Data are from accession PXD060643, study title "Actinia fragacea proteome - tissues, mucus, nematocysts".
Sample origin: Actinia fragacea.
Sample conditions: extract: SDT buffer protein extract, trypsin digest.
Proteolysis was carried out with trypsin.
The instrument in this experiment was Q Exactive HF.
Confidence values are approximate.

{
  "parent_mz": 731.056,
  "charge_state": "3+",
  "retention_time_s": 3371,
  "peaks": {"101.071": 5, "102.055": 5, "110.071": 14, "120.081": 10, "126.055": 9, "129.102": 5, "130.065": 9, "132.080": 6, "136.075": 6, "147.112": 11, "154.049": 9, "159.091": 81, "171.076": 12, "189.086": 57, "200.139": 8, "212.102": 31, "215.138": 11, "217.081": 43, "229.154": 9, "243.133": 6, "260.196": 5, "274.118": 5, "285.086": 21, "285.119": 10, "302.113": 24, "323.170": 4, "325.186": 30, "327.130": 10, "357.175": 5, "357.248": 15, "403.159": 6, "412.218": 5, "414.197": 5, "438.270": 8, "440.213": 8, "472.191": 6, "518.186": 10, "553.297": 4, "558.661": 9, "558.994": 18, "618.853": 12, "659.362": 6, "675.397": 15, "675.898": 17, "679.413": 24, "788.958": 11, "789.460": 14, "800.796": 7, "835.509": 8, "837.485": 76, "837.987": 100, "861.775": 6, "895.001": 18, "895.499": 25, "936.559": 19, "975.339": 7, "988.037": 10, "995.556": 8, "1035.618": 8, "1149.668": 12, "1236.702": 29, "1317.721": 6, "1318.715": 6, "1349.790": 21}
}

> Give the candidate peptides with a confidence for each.
SEWDPNIISNVTRPPQPIK
Conf.: 99%
Not ruled out: nothing close

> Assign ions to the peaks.
147.112,y1
260.196,y2
357.248,y3
679.413,y6
835.509,y7
936.559,y8
1035.618,y9
1149.668,y10
1236.702,y11
618.853,y11++
1349.790,y12
675.397,y12++
788.958,y14++
837.485,y15++
895.001,y16++
988.037,y17++
217.081,b2
403.159,b3
518.186,b4
129.102,y1-H2O
189.086,a2
212.102,internal PN
274.118,internal WD-CO
302.113,internal WD
323.170,internal PPQ
325.186,internal PNI
327.130,internal DPN
438.270,internal PNII
440.213,internal DPNI
101.071,immonium Q
102.055,immonium E
159.091,immonium W
675.898,y12++ 13C
789.460,y14++ 13C
837.987,y15++ 13C
895.499,y16++ 13C

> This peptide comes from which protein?
Sorbin and SH3 domain-containing protein 1 homolog isoform X1 (LOC116305057, A0A6P8IXZ5, Actinia tenebrosa), residues 156 to 174.